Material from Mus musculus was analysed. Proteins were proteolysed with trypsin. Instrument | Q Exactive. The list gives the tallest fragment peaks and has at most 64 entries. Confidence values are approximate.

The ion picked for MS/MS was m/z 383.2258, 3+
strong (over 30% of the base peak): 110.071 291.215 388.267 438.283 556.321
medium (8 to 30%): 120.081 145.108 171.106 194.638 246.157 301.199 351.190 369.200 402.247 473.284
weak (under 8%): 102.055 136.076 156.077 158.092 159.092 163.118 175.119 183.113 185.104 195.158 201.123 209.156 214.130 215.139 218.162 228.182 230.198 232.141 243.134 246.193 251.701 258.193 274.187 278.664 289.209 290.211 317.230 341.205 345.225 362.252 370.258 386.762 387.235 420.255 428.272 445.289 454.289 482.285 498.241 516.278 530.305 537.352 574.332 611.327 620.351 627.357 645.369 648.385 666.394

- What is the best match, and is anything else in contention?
  [+144.1021]-SHIEVFK[+144.1021]
ID confidence: highly likely

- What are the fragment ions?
  102.06 = imm E | 110.07 = imm H | 120.08 = imm F | 145.11 = intact tag | 185.10 = b2++ | 215.14 = int(IE-CO) | 232.14 = b1+ | 243.13 = int(IE) | 274.19 = y1-NH3+ | 291.22 = y1+ | 341.21 = a2+ | 351.19 = b2-H2O+ | 369.20 = b2+ | 438.28 = y2+ | 454.29 = a3+ | 482.29 = b3+ | 537.35 = y3+ | 611.33 = b4+ | 648.39 = y4-H2O+ | 666.39 = y4+

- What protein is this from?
  Alpha-N-acetylgalactosaminidase (Naga, Q9QWR8), residues 322 to 328.

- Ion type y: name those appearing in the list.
  y1, y2, y3 and y4.